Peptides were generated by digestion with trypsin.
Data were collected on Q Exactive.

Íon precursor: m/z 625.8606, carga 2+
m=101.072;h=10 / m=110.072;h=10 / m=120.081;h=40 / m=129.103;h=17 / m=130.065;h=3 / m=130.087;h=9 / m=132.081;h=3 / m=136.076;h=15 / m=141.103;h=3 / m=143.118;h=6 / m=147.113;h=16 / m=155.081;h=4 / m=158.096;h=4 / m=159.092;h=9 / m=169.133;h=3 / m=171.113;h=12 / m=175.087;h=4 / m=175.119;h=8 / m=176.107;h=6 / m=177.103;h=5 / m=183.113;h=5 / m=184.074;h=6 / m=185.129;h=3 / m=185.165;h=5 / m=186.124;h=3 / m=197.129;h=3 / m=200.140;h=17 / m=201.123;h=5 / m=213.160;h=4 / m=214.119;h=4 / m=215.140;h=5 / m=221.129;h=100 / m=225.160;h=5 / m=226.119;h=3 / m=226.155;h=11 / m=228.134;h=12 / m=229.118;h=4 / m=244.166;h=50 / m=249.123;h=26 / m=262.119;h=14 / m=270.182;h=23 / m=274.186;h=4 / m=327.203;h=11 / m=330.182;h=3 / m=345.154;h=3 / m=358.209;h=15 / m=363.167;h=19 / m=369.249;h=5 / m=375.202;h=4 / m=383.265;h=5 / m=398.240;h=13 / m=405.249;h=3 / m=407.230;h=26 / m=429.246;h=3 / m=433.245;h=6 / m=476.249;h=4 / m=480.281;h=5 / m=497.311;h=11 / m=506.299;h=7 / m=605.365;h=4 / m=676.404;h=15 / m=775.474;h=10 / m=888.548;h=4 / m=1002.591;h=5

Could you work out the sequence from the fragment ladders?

Precursor m/z = 625.8606, charge = 2+, neutral mass = 1249.707 Da.

y ions in order from the C-terminus, measured from water plus a proton (19.018):
y1 147.113: +128.095 = K
y2 244.166: +97.053 = P
y3 407.230: +163.064 = Y
y4 506.299: +99.069 = V
y5 605.365: +99.066 = V
y6 676.404: +71.039 = A
y7 775.474: +99.070 = V
y8 888.548: +113.074 = L/I
y9 1002.591: +114.043 = N
Final y -> MH+: 248.12 = a mass that would fit F + T

Reading from the N-terminal end, the b series starts at a proton (1.007):
b2 249.123: +248.116 = a mass that would fit F + T
b3 363.167: +114.044 = N
b4 476.249: +113.082 = L/I

Partial sequence: [248.116 Da]NLVAVVYPK. Each L may be isoleucine.

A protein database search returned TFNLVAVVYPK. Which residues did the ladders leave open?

Gap 248.116 -> TF (248.116)
The peptide's calculated mass is 1249.707 Da.

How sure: very strong
Fragment ions: 120.081 is immonium F, 129.103 is y1-H2O, 130.087 is y1-NH3, 136.076 is immonium Y, 143.118 is internal VA-CO, 147.113 is y1, 171.113 is internal VA, 185.165 is internal LV-CO, 200.140 is internal NL-CO, 213.160 is internal LV, 221.129 is a2, 226.155 is y2-H2O, 228.134 is internal NL, 244.166 is y2, 249.123 is b2, 262.119 is internal FN, 270.182 is internal VAV, 327.203 is internal NLV, 345.154 is b3-H2O, 363.167 is b3, 369.249 is internal VAVV, 375.202 is internal FNL, 383.265 is internal LVAV, 398.240 is internal NLVA, 407.230 is y3, 433.245 is internal AVVY, 476.249 is b4, 506.299 is y4, 605.365 is y5, 676.404 is y6, 775.474 is y7, 888.548 is y8, 1002.591 is y9